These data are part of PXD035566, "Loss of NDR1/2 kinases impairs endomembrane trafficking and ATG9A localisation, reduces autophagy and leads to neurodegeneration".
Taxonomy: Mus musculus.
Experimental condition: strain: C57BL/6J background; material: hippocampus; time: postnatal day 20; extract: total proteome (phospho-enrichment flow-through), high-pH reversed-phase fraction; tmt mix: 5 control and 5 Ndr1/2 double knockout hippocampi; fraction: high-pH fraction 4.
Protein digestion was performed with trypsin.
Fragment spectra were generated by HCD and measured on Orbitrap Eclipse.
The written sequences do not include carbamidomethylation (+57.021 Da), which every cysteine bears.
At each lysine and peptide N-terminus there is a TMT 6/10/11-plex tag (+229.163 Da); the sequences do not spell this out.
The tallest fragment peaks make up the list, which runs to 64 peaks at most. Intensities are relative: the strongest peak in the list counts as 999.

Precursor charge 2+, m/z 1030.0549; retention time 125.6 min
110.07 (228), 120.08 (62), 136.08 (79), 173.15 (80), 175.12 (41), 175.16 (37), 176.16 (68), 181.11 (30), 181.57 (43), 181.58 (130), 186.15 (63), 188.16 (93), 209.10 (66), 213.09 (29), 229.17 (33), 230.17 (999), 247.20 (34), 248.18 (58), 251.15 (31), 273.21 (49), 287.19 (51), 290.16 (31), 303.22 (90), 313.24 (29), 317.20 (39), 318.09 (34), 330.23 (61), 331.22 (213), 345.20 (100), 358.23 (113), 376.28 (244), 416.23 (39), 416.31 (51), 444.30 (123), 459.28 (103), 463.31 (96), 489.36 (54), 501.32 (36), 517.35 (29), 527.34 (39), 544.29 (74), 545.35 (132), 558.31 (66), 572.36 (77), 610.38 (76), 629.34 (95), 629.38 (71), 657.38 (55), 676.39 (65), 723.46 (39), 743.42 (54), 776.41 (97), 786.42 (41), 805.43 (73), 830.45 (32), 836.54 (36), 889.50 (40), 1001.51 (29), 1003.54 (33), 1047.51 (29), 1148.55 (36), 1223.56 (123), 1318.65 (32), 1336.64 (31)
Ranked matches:
#1 TITMETSDDLLFSK | very high, 99%
PTMs: only the fixed ones | Formula: C85[13C]8H153N17[15N]2O30S | Calculated mass: 2058.0961 Da | Bonds covered: 10 of 13 | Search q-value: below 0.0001 | Protein: DnaJ heat shock protein family (Hsp40) member C13 (Dnajc13, D4AFX7) | Species: Mus musculus | Residues whose order the peaks leave open: T6-D9
Fragment ions: immonium F 120.08; intact tag 230.17; a1 303.22; internal SDD 318.09; b1 331.22; y1 376.28; a2 416.31; b2 444.30; y2 463.31; a3 517.35; b3-H2O 527.34; b3 545.35; y3 610.38; b4 676.39; y4 723.46; b5 805.43; y5 836.54; b9 1223.56; b10 1336.64